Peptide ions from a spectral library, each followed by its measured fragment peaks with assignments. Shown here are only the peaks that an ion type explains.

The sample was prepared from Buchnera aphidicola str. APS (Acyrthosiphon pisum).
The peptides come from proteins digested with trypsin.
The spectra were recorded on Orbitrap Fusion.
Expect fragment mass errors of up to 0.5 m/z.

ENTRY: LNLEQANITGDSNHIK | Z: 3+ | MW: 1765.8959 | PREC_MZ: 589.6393
#m/z|интенсивность|отнесение
147.10|179|y_1
200.14|229|a_2
211.13|304|b_2-NH3
228.13|1000|b_2
452.25|77|b_4-H2O
511.35|74|y_4
585.36|107|y_11++ or b_11++
598.49|115|y_5 or b_5
713.44|92|y_6
770.48|270|y_7 or y_14++
871.58|312|y_8
872.47|90|y_8 iso1
$$$$
Certainty: near certain, 99%